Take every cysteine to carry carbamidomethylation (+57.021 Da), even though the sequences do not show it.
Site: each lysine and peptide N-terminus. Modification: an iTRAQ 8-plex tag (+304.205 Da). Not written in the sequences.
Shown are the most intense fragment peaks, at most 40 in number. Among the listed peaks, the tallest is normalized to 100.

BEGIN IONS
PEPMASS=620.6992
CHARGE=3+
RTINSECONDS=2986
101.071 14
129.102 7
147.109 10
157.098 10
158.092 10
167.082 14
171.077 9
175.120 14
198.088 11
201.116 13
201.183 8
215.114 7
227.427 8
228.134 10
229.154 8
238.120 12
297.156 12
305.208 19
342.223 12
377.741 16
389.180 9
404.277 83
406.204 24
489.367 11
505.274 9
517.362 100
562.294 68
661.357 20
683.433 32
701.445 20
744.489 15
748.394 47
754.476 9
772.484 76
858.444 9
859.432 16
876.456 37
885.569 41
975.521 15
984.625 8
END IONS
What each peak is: 101.07 imm(Q) | 129.10 VG-CO internal | 157.10 VG internal | 158.09 y1-NH3 | 175.12 y1 | 215.11 y2-NH3 | 228.13 VQ internal | 389.18 y4-NH3 | 404.28 b1 | 406.20 y4 | 489.37 a2 | 505.27 y5 | 517.36 b2 | 562.29 y6 | 661.36 y7 | 683.43 b4-H2O | 701.45 b4 | 744.49 a5 | 748.39 y8 | 754.48 b5-H2O | 772.48 b5 | 858.44 y9-H2O | 859.43 y9-NH3 | 876.46 y9 | 885.57 b6 | 975.52 y10 | 984.63 b7
Leading candidate: VLPSAIVQSVGVSSGR (almost certain)
Formula: C74[13C]7H142N23[15N]O25 | Monoisotopic mass: 1859.0783 Da | Share of listed intensity explained: 83% | Bond coverage: 12 of 15 | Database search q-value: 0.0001 | From protein: Apoptosis-inducing factor 1, mitochondrial (AIFM1, A0A452DJR5) | Location: 363-378 | Taxon: Capra hircus | Precursor neutral mass: 1859.076 Da

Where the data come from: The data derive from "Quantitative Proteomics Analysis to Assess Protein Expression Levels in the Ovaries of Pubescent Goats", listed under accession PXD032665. Taxon: Capra hircus. Sample details: strain: Anhui white goat; material: ovary; itraq mix: prepubertal and pubertal ovaries. Proteolysis was carried out with trypsin. These spectra were measured on Q Exactive HF.